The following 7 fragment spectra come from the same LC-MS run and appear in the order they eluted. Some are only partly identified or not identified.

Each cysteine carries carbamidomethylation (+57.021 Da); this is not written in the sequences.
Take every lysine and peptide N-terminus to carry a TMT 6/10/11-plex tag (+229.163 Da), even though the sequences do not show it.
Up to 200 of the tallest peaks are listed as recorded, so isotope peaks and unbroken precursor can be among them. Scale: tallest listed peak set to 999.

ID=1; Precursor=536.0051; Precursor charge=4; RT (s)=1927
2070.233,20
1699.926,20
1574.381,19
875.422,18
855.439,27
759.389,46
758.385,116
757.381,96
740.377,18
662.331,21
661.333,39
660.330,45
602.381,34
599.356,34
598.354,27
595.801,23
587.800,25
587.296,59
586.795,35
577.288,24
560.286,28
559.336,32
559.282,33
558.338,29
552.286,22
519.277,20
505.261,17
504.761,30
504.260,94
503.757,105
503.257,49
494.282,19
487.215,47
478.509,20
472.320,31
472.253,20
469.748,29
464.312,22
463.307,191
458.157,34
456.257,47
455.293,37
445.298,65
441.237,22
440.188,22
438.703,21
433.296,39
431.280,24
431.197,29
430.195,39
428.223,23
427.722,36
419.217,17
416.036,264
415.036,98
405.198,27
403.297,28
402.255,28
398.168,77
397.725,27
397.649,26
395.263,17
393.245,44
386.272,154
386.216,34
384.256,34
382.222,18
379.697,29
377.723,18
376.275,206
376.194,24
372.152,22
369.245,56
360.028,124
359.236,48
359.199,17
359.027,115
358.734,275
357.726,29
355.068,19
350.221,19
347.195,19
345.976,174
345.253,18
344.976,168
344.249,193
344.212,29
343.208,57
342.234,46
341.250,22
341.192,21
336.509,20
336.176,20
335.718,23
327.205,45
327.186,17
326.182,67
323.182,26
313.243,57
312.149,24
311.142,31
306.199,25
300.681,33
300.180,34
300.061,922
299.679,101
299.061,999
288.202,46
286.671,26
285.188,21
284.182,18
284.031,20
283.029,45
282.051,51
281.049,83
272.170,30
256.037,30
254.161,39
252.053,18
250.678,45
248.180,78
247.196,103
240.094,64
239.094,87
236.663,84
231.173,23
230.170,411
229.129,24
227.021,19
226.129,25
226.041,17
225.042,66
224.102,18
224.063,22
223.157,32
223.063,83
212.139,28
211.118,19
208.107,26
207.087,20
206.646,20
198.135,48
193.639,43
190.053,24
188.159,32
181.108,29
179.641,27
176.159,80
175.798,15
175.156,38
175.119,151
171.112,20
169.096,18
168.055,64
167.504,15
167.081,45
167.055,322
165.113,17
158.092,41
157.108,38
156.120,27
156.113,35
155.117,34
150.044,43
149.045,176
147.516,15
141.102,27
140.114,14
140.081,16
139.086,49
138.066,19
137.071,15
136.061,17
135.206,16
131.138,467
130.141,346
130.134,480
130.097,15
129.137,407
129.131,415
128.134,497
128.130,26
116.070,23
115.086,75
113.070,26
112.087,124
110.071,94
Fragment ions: {"110.071": "Imm-H", "112.087": "Imm-R-NH3", "128.130": "reporter", "128.134": "reporter", "129.131": "reporter", "129.137": "reporter", "130.134": "reporter", "130.141": "reporter", "131.138": "reporter", "157.108": "y1-H2O", "158.092": "y1-NH3", "175.119": "y1", "193.639": "b1++", "229.129": "y2-NH3", "230.170": "tag ion", "231.173": "tag ion iso1", "299.679": "b3++", "300.180": "b3++ iso1", "326.182": "y3-NH3", "327.186": "y3-NH3 iso1", "343.208": "y3", "344.212": "y3 iso1", "359.199": "b4-H2O++", "386.272": "b1", "427.722": "y8++", "428.223": "y8++ iso1", "472.253": "y4", "503.257": "b8-H3PO4++", "559.282": "y5", "598.354": "b3", "660.330": "y6", "661.333": "y6 iso1", "662.331": "y6 iso2", "757.381": "y7"}
Matches: {"RPDHSGGS(+79.97)PSPPTSEPAR": "70%", "RPDHS(+79.97)GGSPSPPTSEPAR": "15%"}
The doubt is over which residue is modified.
Source protein: Smad nuclear-interacting protein 1 (SNIP1, Q8TAD8)
Protein's organism: Homo sapiens
Neutral mass: 2139.991 Da

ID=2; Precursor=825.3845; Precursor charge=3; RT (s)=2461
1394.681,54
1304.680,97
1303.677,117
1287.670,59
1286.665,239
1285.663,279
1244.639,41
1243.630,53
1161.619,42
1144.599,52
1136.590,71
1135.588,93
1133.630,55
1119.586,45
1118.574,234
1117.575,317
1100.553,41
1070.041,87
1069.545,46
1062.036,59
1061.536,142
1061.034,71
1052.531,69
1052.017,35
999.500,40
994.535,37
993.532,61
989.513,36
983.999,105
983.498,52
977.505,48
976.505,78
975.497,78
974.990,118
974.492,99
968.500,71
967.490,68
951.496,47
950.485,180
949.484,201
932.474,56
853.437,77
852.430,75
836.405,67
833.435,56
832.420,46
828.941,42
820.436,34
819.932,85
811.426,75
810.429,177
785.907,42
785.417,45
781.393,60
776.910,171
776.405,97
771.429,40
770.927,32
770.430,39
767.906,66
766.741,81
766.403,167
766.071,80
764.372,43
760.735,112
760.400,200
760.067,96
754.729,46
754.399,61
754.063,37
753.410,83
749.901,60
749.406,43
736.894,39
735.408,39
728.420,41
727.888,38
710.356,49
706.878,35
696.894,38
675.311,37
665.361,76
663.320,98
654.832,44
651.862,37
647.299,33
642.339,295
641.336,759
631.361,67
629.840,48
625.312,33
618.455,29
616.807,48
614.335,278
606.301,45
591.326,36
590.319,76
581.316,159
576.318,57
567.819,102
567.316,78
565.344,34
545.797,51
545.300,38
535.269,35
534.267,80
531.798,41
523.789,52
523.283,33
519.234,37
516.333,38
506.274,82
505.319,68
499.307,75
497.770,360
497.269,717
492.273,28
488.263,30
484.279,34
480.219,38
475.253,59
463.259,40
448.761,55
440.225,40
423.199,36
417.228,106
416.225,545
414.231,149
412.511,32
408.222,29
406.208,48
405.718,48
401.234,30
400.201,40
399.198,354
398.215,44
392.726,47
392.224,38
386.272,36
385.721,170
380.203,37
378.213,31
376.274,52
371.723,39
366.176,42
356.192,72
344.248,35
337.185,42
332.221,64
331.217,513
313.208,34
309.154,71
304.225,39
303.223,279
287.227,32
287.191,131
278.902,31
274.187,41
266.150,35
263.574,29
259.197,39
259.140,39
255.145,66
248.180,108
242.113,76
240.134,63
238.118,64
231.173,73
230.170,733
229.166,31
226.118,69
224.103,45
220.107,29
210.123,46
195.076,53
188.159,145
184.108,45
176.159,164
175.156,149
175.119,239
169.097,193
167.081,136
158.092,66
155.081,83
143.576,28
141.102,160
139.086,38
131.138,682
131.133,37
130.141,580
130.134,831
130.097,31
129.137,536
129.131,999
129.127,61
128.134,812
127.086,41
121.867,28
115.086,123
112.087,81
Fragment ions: {"112.087": "Imm-R-NH3", "127.086": "internal GP-CO", "128.134": "reporter", "129.127": "reporter", "129.131": "reporter", "129.137": "reporter", "130.134": "reporter", "130.141": "reporter", "131.133": "reporter", "131.138": "reporter", "141.102": "internal PA-CO", "155.081": "internal GP", "158.092": "y1-NH3", "169.097": "internal PA", "175.119": "y1", "224.103": "internal PGS-H2O", "226.118": "internal PQ", "230.170": "tag ion", "231.173": "tag ion iso1", "240.134": "internal APA", "242.113": "internal PGS", "266.150": "internal PAP", "303.223": "a1", "304.225": "a1 iso1", "331.217": "b1", "332.221": "b1 iso1", "337.185": "internal PAPA", "385.721": "b5++", "398.215": "y4-H2O", "399.198": "y4-NH3", "400.201": "y4-NH3 iso1", "405.718": "b6-NH3++", "408.222": "internal PAPAA", "414.231": "b6++", "416.225": "y4", "417.228": "y4 iso1", "440.225": "internal PADR", "497.269": "b8-H3PO4++", "497.770": "b8-H3PO4++ iso1", "499.307": "b3", "545.797": "b9-H3PO4++", "581.316": "b10-H3PO4++", "614.335": "b4", "629.840": "b11-H3PO4++", "641.336": "y6", "642.339": "y6 iso1", "665.361": "b12-H3PO4++", "710.356": "y7-H3PO4", "749.406": "b14-H3PO4++", "749.901": "b14-H3PO4++ iso1", "753.410": "b5-NH3", "770.430": "b5", "771.429": "b5 iso1", "781.393": "y8-H3PO4", "810.429": "b6-NH3", "811.426": "b6-NH3 iso1", "852.430": "y9-H3PO4", "853.437": "y9-H3PO4 iso1", "949.484": "y10-H3PO4", "950.485": "y10-H3PO4 iso1", "951.496": "y10-H3PO4 iso2", "993.532": "b8-H3PO4", "994.535": "b8-H3PO4 iso1", "1117.575": "y12-H3PO4", "1118.574": "y12-H3PO4 iso1", "1119.586": "y12-H3PO4 iso2", "1161.619": "b10-H3PO4", "1285.663": "y14-H3PO4", "1286.665": "y14-H3PO4 iso1", "1287.670": "y14-H3PO4 iso2"}
Matches: {"TPADRGPS(+79.97)PAPAPAAS(+79.97)PQPGSR": "99%"}
Precursor mass error: -1.5 ppm
Intensity explained: 64%
Source protein: Zinc finger protein ZFPM1 (ZFPM1, Q8IX07)
Protein's organism: Homo sapiens
Neutral mass: 2473.132 Da

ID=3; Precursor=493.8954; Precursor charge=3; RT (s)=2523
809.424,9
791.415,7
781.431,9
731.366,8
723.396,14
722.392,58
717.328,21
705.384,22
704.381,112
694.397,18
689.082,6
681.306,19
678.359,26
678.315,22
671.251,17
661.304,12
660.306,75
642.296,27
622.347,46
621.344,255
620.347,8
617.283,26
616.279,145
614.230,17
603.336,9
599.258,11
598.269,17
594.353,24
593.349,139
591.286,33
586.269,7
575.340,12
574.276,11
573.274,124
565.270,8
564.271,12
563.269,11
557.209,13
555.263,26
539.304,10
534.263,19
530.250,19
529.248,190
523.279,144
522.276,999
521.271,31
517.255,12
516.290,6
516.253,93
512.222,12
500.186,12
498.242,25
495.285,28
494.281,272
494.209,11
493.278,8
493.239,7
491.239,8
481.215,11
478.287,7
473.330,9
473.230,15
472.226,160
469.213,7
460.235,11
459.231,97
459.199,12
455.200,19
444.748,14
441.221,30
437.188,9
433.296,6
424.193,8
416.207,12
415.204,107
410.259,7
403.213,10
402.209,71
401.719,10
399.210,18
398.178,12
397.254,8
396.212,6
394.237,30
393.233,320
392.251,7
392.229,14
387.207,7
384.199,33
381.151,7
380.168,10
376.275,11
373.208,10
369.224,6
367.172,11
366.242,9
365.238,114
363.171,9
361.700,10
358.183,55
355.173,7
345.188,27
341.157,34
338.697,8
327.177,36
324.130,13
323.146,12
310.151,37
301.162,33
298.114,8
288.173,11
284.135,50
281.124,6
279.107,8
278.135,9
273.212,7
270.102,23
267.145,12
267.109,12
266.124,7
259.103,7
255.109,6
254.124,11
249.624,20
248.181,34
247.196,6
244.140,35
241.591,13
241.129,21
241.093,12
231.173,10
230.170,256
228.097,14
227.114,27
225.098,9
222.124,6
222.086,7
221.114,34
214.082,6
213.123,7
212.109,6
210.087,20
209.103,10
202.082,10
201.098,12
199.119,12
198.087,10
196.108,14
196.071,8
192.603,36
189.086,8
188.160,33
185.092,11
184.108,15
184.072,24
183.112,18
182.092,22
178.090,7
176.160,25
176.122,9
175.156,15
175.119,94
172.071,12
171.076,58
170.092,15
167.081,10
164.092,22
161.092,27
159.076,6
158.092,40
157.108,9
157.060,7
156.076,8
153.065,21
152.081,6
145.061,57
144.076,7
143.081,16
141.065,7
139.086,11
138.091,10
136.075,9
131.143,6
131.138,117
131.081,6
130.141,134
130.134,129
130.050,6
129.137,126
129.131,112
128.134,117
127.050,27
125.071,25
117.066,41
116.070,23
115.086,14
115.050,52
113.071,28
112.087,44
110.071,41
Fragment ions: {"112.087": "Imm-R-NH3", "115.050": "internal GG", "117.066": "internal SG-CO", "127.050": "internal SG-H2O", "128.134": "reporter", "129.131": "reporter", "129.137": "reporter", "130.134": "reporter", "130.141": "reporter", "131.081": "internal GT-CO", "131.138": "reporter", "131.143": "reporter", "136.075": "Imm-Y", "141.065": "internal GT-H2O", "145.061": "internal SG", "157.108": "y1-H2O", "158.092": "y1-NH3", "159.076": "internal GT", "161.092": "internal TS-CO", "171.076": "internal TS-H2O", "172.071": "internal GGG", "175.119": "y1", "176.122": "y1 iso1", "184.072": "internal SGG-H2O", "189.086": "internal TS", "202.082": "internal SGG", "222.086": "y3++", "230.170": "tag ion", "231.173": "tag ion iso1", "241.591": "y4-H2O++", "244.140": "y2-H3PO4", "259.103": "internal SGGG", "270.102": "y5-H2O++", "279.107": "y5++", "345.188": "y3-H3PO4", "365.238": "a1", "366.242": "a1 iso1", "393.233": "b1", "394.237": "b1 iso1", "402.209": "y4-H3PO4", "403.213": "y4-H3PO4 iso1", "459.231": "y5-H3PO4", "460.235": "y5-H3PO4 iso1", "500.186": "y4", "516.253": "y6-H3PO4", "517.255": "y6-H3PO4 iso1", "522.276": "b2", "523.279": "b2 iso1", "557.209": "y5", "573.274": "y7-H3PO4", "574.276": "y7-H3PO4 iso1", "593.349": "a3", "594.353": "a3 iso1", "603.336": "b3-H2O", "614.230": "y6", "621.344": "b3", "622.347": "b3 iso1", "660.306": "y8-H3PO4", "661.304": "y8-H3PO4 iso1", "671.251": "y7", "694.397": "a4", "704.381": "b4-H2O", "705.384": "b4-H2O iso1", "722.392": "b4", "723.396": "b4 iso1", "781.431": "a5", "791.415": "b5-H2O", "809.424": "b5"}
Matches: {"YEVTSGGGGTS(+79.97)R": "90%", "YEVTSGGGGT(+79.97)SR": "10%"}
The doubt is over which residue is modified.
Precursor mass error: +2.6 ppm
Intensity explained: 62%
Source protein: Desmoplakin (DSP, P15924)
Protein's organism: Homo sapiens
Neutral mass: 1478.664 Da

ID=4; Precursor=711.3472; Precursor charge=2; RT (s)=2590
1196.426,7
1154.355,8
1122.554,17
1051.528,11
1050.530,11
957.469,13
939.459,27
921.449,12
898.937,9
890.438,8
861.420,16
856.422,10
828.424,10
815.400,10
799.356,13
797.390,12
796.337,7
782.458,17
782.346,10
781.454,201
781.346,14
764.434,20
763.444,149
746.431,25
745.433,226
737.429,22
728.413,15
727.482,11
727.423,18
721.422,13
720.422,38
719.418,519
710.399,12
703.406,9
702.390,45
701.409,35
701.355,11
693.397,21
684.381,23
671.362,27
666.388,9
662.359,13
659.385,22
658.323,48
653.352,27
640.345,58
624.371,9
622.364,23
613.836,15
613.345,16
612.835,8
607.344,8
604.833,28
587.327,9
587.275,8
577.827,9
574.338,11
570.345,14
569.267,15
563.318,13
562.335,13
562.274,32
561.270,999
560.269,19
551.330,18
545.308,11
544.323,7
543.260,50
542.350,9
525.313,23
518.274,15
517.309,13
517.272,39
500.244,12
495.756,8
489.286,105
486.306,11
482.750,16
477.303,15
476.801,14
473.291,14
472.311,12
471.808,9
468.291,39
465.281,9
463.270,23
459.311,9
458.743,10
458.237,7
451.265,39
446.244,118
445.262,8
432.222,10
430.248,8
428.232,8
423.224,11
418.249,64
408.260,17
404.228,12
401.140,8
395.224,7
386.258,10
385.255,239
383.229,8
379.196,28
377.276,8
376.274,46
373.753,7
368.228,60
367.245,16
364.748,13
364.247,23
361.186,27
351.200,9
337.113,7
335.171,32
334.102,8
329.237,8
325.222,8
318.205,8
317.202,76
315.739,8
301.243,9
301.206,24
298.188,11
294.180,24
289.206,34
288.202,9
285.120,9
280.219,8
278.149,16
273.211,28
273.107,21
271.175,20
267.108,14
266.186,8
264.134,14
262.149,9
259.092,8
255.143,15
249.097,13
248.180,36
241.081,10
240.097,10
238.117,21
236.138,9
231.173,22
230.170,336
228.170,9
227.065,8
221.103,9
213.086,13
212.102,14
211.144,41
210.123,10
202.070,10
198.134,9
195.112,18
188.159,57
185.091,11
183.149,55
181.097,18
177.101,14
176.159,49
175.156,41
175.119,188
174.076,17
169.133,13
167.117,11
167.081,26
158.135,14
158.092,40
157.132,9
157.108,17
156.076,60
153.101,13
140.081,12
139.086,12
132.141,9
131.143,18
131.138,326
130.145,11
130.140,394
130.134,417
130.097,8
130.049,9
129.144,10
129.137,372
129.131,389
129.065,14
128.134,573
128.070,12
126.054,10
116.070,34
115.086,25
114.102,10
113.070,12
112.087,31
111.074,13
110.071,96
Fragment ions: {"112.087": "Imm-R-NH3", "128.134": "reporter", "129.131": "reporter", "129.137": "reporter", "129.144": "reporter", "130.134": "reporter", "130.140": "reporter", "130.145": "reporter", "131.138": "reporter", "131.143": "reporter", "132.141": "reporter iso1", "157.108": "y1-H2O", "158.092": "y1-NH3", "175.119": "y1", "230.170": "tag ion", "231.173": "tag ion iso1", "271.175": "y2-NH3", "288.202": "y2", "289.206": "a1", "317.202": "b1", "318.205": "b1 iso1", "367.245": "y3-H2O", "368.228": "y3-NH3", "385.255": "y3", "386.258": "y3 iso1", "418.249": "a2", "428.232": "b2-H2O", "446.244": "b2", "468.291": "y4-H3PO4", "543.260": "b3-H2O", "561.270": "b3", "562.274": "b3 iso1", "658.323": "b4", "662.359": "prec-H3PO4++", "666.388": "y6-H3PO4", "763.444": "y7-H3PO4", "828.424": "a6", "856.422": "b6", "861.420": "y7", "939.459": "b7-H3PO4"}
Matches: {"SEDPPTT(+79.97)PIR": "95%"}
Precursor mass error: -0.3 ppm
Intensity explained: 59%
Source protein: TP53-binding protein 1 (TP53BP1, Q12888)
Protein's organism: Homo sapiens
Neutral mass: 1420.680 Da

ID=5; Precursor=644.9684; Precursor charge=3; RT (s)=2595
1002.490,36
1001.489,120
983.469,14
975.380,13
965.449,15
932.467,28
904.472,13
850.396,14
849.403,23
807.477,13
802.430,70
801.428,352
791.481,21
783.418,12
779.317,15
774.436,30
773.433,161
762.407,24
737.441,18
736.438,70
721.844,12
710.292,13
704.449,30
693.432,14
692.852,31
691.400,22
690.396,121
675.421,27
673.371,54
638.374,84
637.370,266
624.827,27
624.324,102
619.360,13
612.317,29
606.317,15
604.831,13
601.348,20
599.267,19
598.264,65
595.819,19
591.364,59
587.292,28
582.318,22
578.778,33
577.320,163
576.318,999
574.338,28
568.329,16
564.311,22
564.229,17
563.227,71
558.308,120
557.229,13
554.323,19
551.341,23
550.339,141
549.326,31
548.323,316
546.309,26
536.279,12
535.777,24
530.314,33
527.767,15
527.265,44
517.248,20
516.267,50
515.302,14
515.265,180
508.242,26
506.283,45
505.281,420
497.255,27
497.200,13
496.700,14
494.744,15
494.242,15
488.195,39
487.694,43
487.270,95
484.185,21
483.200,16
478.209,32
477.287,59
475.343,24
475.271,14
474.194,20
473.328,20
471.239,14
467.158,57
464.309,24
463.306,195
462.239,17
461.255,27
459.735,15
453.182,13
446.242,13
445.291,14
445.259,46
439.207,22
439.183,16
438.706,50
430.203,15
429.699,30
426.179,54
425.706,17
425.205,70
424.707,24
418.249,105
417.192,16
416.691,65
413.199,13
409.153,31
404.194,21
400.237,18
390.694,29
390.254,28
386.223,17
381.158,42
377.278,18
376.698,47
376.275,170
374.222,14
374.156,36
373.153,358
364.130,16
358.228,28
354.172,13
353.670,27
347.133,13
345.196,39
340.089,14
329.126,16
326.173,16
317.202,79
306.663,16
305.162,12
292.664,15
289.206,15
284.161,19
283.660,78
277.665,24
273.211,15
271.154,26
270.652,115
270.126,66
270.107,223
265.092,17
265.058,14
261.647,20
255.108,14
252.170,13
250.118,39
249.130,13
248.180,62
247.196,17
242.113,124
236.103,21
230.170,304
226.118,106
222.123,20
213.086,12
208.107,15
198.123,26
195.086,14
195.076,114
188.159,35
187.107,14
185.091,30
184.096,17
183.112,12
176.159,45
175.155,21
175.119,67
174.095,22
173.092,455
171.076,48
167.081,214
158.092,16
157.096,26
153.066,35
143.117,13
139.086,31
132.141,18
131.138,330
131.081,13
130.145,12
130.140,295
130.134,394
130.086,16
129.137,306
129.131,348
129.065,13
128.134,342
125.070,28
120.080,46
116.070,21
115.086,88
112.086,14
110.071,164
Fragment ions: {"110.071": "Imm-H", "128.134": "reporter", "129.131": "reporter", "129.137": "reporter", "130.134": "reporter", "130.140": "reporter", "130.145": "reporter", "131.138": "reporter", "132.141": "reporter iso1", "230.170": "tag ion", "326.173": "b4-H3PO4++", "358.228": "b1", "376.275": "y1", "377.278": "y1 iso1", "390.694": "b5-H3PO4++", "445.259": "b2", "445.291": "y2-H2O", "463.306": "y2", "464.309": "y2 iso1", "474.194": "b6-H3PO4++", "554.323": "a3", "564.311": "b3-H2O", "574.338": "y3-NH3", "582.318": "b3", "591.364": "y3", "704.449": "y4", "779.317": "b11++", "791.481": "y5"}
Matches: {"QSHS(+79.97)ES(+79.97)PSLQSK": "90%"}
Precursor mass error: +1.9 ppm
Intensity explained: 26%
Source protein: Serine/arginine repetitive matrix protein 2 (SRRM2, Q9UQ35)
Protein's organism: Homo sapiens
Neutral mass: 1931.883 Da

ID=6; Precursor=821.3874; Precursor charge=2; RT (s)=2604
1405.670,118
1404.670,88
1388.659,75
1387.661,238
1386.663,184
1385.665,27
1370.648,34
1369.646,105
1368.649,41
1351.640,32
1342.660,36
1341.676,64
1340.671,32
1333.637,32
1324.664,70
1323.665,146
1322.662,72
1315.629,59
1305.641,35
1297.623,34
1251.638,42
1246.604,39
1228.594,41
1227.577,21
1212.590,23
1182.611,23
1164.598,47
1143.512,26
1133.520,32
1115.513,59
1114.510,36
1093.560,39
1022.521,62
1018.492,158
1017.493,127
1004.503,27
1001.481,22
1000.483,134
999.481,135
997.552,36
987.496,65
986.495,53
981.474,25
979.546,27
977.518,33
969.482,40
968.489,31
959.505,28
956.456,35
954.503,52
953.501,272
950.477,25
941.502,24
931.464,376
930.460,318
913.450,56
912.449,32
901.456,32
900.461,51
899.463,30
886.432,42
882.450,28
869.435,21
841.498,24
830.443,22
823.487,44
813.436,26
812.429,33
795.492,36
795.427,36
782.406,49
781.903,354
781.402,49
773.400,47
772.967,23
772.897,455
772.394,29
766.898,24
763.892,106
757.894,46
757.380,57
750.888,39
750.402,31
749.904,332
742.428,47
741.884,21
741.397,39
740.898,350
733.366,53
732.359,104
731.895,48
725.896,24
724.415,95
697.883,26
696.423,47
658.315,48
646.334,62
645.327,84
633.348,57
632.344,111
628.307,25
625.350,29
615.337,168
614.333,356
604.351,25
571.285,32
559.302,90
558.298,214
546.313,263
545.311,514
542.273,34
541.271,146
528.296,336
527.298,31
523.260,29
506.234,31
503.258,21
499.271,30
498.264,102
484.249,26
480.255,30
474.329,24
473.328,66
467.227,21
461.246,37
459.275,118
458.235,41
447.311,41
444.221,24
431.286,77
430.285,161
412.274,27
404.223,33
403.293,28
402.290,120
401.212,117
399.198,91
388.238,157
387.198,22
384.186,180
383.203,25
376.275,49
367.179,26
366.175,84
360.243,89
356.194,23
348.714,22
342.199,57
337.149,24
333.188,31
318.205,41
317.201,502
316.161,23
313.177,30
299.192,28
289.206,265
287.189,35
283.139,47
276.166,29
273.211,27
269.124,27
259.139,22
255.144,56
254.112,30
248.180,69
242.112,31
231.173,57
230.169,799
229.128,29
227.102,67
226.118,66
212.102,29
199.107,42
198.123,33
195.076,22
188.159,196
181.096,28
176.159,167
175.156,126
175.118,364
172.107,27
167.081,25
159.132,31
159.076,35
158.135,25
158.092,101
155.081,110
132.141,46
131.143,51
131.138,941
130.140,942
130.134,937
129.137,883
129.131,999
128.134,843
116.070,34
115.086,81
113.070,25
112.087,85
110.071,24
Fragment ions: {"112.087": "Imm-R-NH3", "128.134": "reporter", "129.131": "reporter", "129.137": "reporter", "130.134": "reporter", "130.140": "reporter", "131.138": "reporter", "131.143": "reporter", "132.141": "reporter iso1", "158.092": "y1-NH3", "175.118": "y1", "226.118": "internal PGA", "230.169": "tag ion", "231.173": "tag ion iso1", "242.112": "internal SPG", "259.139": "y2-NH3", "276.166": "y2", "283.139": "internal PGAG", "289.206": "a1", "316.161": "y3-NH3", "317.201": "b1", "318.205": "b1 iso1", "333.188": "y3", "384.186": "internal PGAGT", "387.198": "y4-NH3", "402.290": "a2", "403.293": "a2 iso1", "404.223": "y4", "412.274": "b2-H2O", "430.285": "b2", "431.286": "b2 iso1", "444.221": "y5-NH3", "461.246": "y5", "527.298": "b3-H2O", "541.271": "y6-NH3", "542.273": "y6-NH3 iso1", "545.311": "b3", "546.313": "b3 iso1", "558.298": "y6", "559.302": "y6 iso1", "614.333": "b4-H3PO4", "615.337": "b4-H3PO4 iso1", "628.307": "y7-NH3", "645.327": "y7", "646.334": "y7 iso1", "732.359": "y8", "733.366": "y8 iso1", "772.394": "prec-H3PO4++", "812.429": "b6-H3PO4", "813.436": "b6-H3PO4 iso1", "899.463": "b7-H3PO4", "912.449": "y10-H2O", "930.460": "y10", "931.464": "y10 iso1", "986.495": "b8-H3PO4", "987.496": "b8-H3PO4 iso1", "999.481": "y11-H3PO4", "1000.483": "y11-H3PO4 iso1", "1001.481": "y11-H3PO4 iso2", "1114.510": "y12-H3PO4"}
Matches: {"SLDS(+79.97)PTSSPGAGTR": "90%", "SLDSPT(+79.97)SSPGAGTR": "5%"}
The doubt is over which residue is modified.
Precursor mass error: -0.4 ppm
Intensity explained: 57%
Source protein: GEM-interacting protein (GMIP, Q9P107)
Protein's organism: Homo sapiens
Neutral mass: 1640.760 Da

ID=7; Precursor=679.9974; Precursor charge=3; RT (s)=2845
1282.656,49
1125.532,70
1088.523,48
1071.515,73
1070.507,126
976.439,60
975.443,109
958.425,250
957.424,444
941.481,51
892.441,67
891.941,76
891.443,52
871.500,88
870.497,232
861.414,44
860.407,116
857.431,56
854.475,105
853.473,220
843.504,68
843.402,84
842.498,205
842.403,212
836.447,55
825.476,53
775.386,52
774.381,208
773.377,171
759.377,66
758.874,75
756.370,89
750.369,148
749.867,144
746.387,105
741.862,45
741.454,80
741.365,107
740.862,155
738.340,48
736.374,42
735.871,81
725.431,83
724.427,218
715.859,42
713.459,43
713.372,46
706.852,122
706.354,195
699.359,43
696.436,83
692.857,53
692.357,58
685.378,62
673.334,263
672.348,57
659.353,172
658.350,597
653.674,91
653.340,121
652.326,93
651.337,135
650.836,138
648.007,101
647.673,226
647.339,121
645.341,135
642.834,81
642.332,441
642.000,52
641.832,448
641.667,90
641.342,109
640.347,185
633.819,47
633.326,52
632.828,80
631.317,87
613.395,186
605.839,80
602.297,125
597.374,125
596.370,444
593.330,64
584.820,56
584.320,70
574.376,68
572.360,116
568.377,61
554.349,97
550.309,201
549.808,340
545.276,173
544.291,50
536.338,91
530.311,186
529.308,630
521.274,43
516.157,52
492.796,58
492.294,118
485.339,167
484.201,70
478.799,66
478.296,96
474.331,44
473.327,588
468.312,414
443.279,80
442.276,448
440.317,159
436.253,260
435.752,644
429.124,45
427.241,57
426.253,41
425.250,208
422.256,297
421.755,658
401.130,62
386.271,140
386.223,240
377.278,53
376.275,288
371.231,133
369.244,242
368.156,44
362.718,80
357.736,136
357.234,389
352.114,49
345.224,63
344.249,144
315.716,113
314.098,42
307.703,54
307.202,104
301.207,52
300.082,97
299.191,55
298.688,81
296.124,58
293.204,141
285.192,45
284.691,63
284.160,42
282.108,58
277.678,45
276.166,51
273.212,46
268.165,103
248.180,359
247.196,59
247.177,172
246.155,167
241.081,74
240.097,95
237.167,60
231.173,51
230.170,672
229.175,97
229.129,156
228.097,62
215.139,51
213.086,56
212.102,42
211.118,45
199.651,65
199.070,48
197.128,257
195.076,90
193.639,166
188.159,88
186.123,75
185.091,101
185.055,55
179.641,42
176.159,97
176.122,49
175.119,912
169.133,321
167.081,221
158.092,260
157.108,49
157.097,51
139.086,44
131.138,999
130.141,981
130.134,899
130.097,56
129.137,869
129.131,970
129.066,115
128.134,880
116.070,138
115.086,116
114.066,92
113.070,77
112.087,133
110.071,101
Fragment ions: {"112.087": "Imm-R-NH3", "128.134": "reporter", "129.131": "reporter", "129.137": "reporter", "130.134": "reporter", "130.141": "reporter", "131.138": "reporter", "157.097": "internal SP-CO", "157.108": "y1-H2O", "158.092": "y1-NH3", "167.081": "internal SP-H2O", "169.133": "internal PV-CO", "175.119": "y1", "176.122": "y1 iso1", "185.091": "internal SP", "193.639": "b1++", "197.128": "internal PV", "229.129": "y2-NH3", "230.170": "tag ion", "231.173": "tag ion iso1", "246.155": "y2", "268.165": "internal PVA", "284.160": "internal SPV", "298.688": "b3-NH3++", "299.191": "b3-NH3++ iso1", "307.202": "b3++", "307.703": "b3++ iso1", "345.224": "y3", "362.718": "b4-NH3++", "371.231": "b4++", "386.271": "b1", "425.250": "y4-NH3", "426.253": "y4-NH3 iso1", "427.241": "b5-NH3++", "435.752": "b5++", "436.253": "b5++ iso1", "442.276": "y4", "443.279": "y4 iso1", "468.312": "b2-NH3", "485.339": "b2", "492.294": "b6++", "492.796": "b6++ iso1", "529.308": "y5", "530.311": "y5 iso1", "549.808": "b7++", "550.309": "b7++ iso1", "584.320": "b8-H3PO4++", "584.820": "b8-H3PO4++ iso1", "596.370": "b3-NH3", "597.374": "b3-NH3 iso1", "613.395": "b3", "641.832": "b9-H3PO4++", "642.332": "b9-H3PO4++ iso1", "642.834": "b9-H3PO4++ iso2", "647.339": "prec-H3PO4+++", "647.673": "prec-H3PO4+++ iso1", "648.007": "prec-H3PO4+++ iso2", "658.350": "y6", "659.353": "y6 iso1", "706.354": "b10-H3PO4++", "706.852": "b10-H3PO4++ iso1", "713.459": "a4", "724.427": "b4-NH3", "725.431": "b4-NH3 iso1", "741.454": "b4", "749.867": "b11-H3PO4++", "750.369": "b11-H3PO4++ iso1", "773.377": "y7", "842.403": "y8-H3PO4", "842.498": "a5", "843.402": "y8-H3PO4 iso1", "843.504": "a5 iso1", "853.473": "b5-NH3", "854.475": "b5-NH3 iso1", "870.497": "b5", "871.500": "b5 iso1", "957.424": "y9-H3PO4", "958.425": "y9-H3PO4 iso1", "1070.507": "y10-H3PO4", "1071.515": "y10-H3PO4 iso1", "1282.656": "b9-H3PO4"}
Matches: {"RVQQEIDS(+79.97)DESPVAR": "99%"}
Precursor mass error: -1.3 ppm
Intensity explained: 63%
Source protein: Actin remodeling regulator NHS (NHS, Q6T4R5)
Protein's organism: Homo sapiens
Neutral mass: 2036.970 Da

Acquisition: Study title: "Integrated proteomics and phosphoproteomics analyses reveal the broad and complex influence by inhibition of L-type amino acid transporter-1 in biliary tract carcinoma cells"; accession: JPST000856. The sample comes from Homo sapiens. Sample details: strain: KKU-213; material: biliary tract cancer cells; extract: IMAC phosphopeptide enrichment. The digest was prepared with trypsin. Instrument: Q Exactive.